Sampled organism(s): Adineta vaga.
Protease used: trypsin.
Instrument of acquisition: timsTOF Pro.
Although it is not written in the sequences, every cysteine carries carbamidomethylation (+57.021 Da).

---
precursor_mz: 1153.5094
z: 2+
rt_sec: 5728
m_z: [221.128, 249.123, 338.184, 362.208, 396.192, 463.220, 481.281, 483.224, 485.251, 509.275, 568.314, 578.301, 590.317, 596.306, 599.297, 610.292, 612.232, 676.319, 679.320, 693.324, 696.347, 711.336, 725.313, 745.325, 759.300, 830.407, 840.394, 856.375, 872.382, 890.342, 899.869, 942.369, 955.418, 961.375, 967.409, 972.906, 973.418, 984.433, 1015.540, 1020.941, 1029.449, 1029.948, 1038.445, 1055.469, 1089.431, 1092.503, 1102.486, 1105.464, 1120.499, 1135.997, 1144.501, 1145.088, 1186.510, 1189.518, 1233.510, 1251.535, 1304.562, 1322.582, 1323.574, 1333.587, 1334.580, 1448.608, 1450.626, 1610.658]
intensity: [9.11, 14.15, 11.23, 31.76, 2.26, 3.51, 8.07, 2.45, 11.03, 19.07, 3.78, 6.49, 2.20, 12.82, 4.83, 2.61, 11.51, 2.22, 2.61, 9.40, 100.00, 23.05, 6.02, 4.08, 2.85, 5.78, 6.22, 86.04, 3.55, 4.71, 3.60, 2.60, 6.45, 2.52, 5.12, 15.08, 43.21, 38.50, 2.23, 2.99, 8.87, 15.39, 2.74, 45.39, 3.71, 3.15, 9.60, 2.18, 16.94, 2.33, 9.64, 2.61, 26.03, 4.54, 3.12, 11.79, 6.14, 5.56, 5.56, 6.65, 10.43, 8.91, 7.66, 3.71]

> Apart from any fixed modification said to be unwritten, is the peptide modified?
None.

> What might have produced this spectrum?
TFIFSDFDFMAQCPNFYR - almost certain

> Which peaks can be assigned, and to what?
y2 (338.18) | y3 (485.25) | y4 (599.30) | y5 (696.35) | y6 (856.38) | y7 (984.43) | y8 (1055.47) | y9 (1186.51) | y10 (1333.59) | y11 (1448.61) | y15²⁺ (972.91) | y16²⁺ (1029.45) | b2 (249.12) | b3 (362.21) | b4 (509.28) | b5 (596.31) | b6 (711.34) | b8 (973.42) | b9 (1120.50) | b10 (1251.54) | b11 (1322.58) | b12 (1450.63) | b13 (1610.66) | y5-NH3 (679.32) | y7-NH3 (967.41) | y8-NH3 (1038.45) | y16-NH3²⁺ (1020.94) | b5-H2O (578.30) | b6-H2O (693.32) | b7-H2O (840.39) | b8-H2O (955.42) | b9-H2O (1102.49) | b10-H2O (1233.51) | b11-H2O (1304.56) | a2 (221.13) | a4 (481.28) | a5 (568.31) | a9 (1092.50) | precursor-H2O²⁺ (1144.50) | internal IFSD (463.22) | y16²⁺+i (1029.95) | b11+i (1323.57) | y10+i (1334.58)

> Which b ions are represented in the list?
b2, b3, b4, b5, b6, b8, b9, b10, b11, b12 and b13.

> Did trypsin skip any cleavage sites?
Count: 0.